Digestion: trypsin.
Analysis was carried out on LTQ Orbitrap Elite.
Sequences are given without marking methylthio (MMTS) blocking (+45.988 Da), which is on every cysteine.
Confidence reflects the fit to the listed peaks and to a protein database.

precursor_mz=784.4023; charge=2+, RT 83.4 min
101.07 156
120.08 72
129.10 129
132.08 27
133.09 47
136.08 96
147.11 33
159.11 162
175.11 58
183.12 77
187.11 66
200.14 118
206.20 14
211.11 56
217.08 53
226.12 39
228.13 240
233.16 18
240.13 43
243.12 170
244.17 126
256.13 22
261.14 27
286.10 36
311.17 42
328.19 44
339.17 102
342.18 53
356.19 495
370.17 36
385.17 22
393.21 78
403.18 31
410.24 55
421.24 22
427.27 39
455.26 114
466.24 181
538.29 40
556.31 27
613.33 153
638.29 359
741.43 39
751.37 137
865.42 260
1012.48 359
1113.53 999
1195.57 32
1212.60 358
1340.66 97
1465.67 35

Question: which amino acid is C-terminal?
The residue is arginine (R).

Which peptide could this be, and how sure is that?
LNQVTFNIGDGSFR
Confidence: 90%
Alternative assignments: none found

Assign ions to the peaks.
466.24: y4, 638.29: y6 +GD, 751.37: y7 +I, 865.42: y8 +N, 1012.48: y9 +F, 1113.53: y10 +T, 1212.60: y11 +V, 1340.66: y12 +Q, 228.13: b2 +LN, 356.19: b3 +Q, 455.26: b4 +V, 556.31: b5 +T, 1195.57: y11-NH3, 211.11: b2-NH3, 339.17: b3-NH3, 200.14: a2, 328.19: a3, 427.27: a4, 342.18: internal-NQV, 101.07: immonium Q, 120.08: immonium F

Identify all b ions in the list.
b2, b3, b4 and b5.

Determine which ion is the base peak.
m/z 1113.53 is labelled y10, which refers to the last 10 residues (TFNIGDGSFR), charge 1+.

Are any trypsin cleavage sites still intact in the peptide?
None were missed.